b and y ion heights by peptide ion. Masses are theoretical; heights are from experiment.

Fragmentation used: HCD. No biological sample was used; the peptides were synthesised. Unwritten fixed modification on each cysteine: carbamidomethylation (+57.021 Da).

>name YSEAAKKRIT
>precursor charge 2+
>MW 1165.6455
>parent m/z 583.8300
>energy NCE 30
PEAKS
251.10: 21 b2
380.15: 15 b3
389.25: 16 y3
394.26: 31 y7(2+)
451.18: 20 b4
458.78: 41 y8(2+)
467.76: 30 b8(2+)
502.30: 100 y9(2+)
517.35: 35 y4
522.22: 11 b5
524.30: 29 b9(2+)
645.44: 43 y5
716.48: 43 y6
787.51: 46 y7
916.56: 29 y8

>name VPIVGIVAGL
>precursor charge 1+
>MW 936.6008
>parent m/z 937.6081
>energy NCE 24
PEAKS
132.10: 10 y1
197.13: 5 b2
310.21: 12 b3
359.23: 3 y4
409.28: 10 b4
466.30: 12 b5
529.33: 7 y6
579.39: 68 b6
628.40: 18 y7
678.45: 89 b7
749.49: 100 b8
806.51: 33 b9

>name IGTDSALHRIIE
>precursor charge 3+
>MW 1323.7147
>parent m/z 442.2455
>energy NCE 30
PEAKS
148.06: 18 y1
171.11: 14 b2
261.14: 11 y2
272.16: 2 b3
334.20: 10 y5(2+)
390.74: 8 y6(2+)
426.26: 4 y7(2+)
469.77: 14 y8(2+)
476.25: 29 b9(2+)
527.29: 14 y9(2+)
530.33: 24 y4
532.80: 23 b10(2+)
577.81: 21 y10(2+)
606.32: 100 y11(2+)
667.39: 53 y5
780.47: 34 y6
851.51: 17 y7
938.54: 12 y8
951.50: 6 b9
1053.57: 10 y9

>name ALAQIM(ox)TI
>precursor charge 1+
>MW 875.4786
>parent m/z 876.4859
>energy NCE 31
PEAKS
185.13: 63 b2
233.15: 6 y2
256.17: 30 b3
380.18: 35 y3
384.22: 100 b4
493.27: 19 y4
497.31: 35 b5
621.33: 3 y5
644.34: 11 b6
745.39: 8 b7

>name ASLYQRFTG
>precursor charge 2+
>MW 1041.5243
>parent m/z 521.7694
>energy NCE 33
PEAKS
159.08: 12 b2
177.09: 6 y2
272.16: 3 b3
386.19: 5 y6(2+)
480.26: 15 y4
608.32: 53 y5
719.38: 5 b6
771.38: 100 y6
866.45: 4 b7
884.46: 30 y7
971.49: 8 y8

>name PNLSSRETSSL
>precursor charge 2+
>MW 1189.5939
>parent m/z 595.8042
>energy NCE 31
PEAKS
132.10: 14 y1
212.10: 95 b2
219.13: 19 y2
325.19: 17 b3
443.22: 9 b8(2+)
530.26: 9 b10(2+)
779.39: 21 y7
866.42: 100 y8
972.47: 14 b9
979.51: 83 y9
1059.51: 15 b10
1093.55: 84 y10

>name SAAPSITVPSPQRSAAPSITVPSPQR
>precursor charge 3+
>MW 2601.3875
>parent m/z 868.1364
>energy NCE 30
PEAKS
159.08: 8 b2
175.12: 2 y1
230.11: 5 b3
400.23: 2 y3
414.20: 2 b5
527.28: 2 b6
541.30: 3 y10(2+)
584.32: 19 y5
646.85: 2 b13(2+)
683.38: 3 y6
784.43: 6 y7
846.46: 4 y16(2+)
889.98: 2 y17(2+)
897.52: 2 y8
938.51: 100 y18(2+)
984.55: 2 y9
988.04: 16 y19(2+)
1038.56: 37 y20(2+)
1081.60: 8 y10
1095.11: 5 y21(2+)
1138.62: 6 y22(2+)
1187.15: 13 y23(2+)
1222.67: 2 y24(2+)
1292.70: 3 b13
1521.80: 2 b16

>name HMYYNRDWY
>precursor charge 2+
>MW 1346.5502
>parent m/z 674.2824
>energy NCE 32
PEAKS
182.08: 3 y1
269.11: 47 b2
368.16: 1 y2
432.17: 7 b3
490.71: 11 b7(2+)
583.75: 4 b8(2+)
595.23: 1 b4
639.29: 2 y4
753.33: 8 y5
916.39: 34 y6
980.40: 3 b7
1079.46: 100 y7
1210.50: 68 y8

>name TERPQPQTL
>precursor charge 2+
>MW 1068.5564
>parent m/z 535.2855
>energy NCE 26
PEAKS
132.10: 6 y1
231.10: 5 b2
233.15: 39 y2
306.66: 4 b5(2+)
355.19: 5 b6(2+)
361.21: 1 y3
387.20: 18 b3
419.21: 22 b7(2+)
458.26: 33 y4
469.74: 53 b8(2+)
484.25: 1 b4
612.31: 100 b5
683.37: 6 y6
709.36: 2 b6
837.42: 54 b7
839.47: 5 y7
938.47: 10 b8

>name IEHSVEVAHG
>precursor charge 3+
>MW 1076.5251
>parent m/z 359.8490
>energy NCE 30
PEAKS
190.60: 2 b3(2+)
192.11: 1 y4(2+)
213.10: 100 y2
234.12: 3 b4(2+)
284.14: 51 y3
380.19: 21 b3
383.20: 25 y4
418.21: 16 y8(2+)
467.22: 14 b4
482.73: 8 y9(2+)
512.25: 21 y5
566.29: 3 b5
611.31: 8 y6
695.34: 4 b6
698.35: 27 y7

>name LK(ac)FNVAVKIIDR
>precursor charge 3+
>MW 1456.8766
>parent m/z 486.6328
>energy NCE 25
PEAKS
175.12: 3 y1
284.20: 18 b2
322.71: 4 y5(2+)
358.21: 1 b6(2+)
372.24: 2 y6(2+)
403.23: 4 y3
407.76: 2 y7(2+)
457.30: 2 y8(2+)
514.32: 7 y9(2+)
516.31: 9 y4
528.33: 1 b9(2+)
545.31: 2 b4
587.85: 100 y10(2+)
642.39: 2 b11(2+)
644.41: 8 y5
672.90: 35 y11(2+)
715.41: 3 b6
743.48: 5 y6
814.51: 4 y7

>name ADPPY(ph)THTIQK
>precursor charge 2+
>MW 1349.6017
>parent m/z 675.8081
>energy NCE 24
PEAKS
534.25: 1 y8(2+)
582.78: 100 y9(2+)
1067.49: 3 y8
1164.54: 1 y9

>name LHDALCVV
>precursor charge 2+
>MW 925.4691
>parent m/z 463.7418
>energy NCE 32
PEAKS
118.09: 51 y1
217.15: 23 y2
251.15: 29 b2
275.65: 4 b5(2+)
355.67: 4 b6(2+)
366.18: 27 b3
437.21: 69 b4
550.30: 100 b5
710.33: 80 b6
809.40: 15 b7